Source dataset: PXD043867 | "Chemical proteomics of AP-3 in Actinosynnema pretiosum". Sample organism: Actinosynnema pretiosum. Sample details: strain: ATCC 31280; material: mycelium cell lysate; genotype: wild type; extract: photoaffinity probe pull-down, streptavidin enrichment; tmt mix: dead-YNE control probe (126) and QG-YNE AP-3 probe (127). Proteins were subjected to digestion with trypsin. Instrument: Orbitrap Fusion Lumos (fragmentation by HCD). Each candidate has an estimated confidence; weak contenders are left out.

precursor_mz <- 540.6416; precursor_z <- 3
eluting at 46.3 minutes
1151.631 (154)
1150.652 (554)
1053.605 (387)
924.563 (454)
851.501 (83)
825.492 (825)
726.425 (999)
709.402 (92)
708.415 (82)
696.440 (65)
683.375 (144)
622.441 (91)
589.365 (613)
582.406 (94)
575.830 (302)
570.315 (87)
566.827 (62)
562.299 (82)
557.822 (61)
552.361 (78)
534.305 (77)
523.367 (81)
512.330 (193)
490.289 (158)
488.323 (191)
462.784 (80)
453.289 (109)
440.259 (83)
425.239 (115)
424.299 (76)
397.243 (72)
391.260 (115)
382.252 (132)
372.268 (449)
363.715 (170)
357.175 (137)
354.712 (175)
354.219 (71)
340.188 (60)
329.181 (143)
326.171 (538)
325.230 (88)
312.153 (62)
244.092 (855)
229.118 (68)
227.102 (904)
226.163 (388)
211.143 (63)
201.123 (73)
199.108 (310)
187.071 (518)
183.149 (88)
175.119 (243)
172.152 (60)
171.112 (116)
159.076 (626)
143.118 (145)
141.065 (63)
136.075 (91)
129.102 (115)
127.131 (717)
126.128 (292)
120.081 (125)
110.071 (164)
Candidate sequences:
* DAGLLPEVVHTSLLR, very strong
Mods: none; Formula: C72H122N20O22; Calculated mass: 1618.9043 Da; Precursor mass error: -0.8 ppm; Bonds covered: 11 of 14; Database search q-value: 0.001; Source protein: 2,3-bisphosphoglycerate-dependent phosphoglycerate mutase (gpmA, A0AA45R278); Protein's organism: Actinosynnema pretiosum; Observed mass: 1618.903 Da; Stretches of unproven order: D1-A2, S12-L14
Ions assigned:
ion	m/z
Imm-H	110.071
GL-CO internal	143.118
a2	159.076
GL internal	171.112
y1	175.119
LP-CO internal	183.149
b2	187.071
PE-CO internal	199.108
SL internal	201.123
LP internal	211.143
PE internal	227.102
EV internal	229.118
b3	244.092
PEV internal	326.171
a4	329.181
LPE internal	340.188
y6-H2O++	354.712
b4	357.175
y6++	363.715
PEVV internal	425.239
y8++	462.784
y4	488.323
PEVVH internal	562.299
y10-H2O++	566.827
y10++	575.830
y5	589.365
y6-H2O	708.415
y6-NH3	709.402
y6	726.425
y7	825.492
y8	924.563
y9	1053.605
y10	1150.652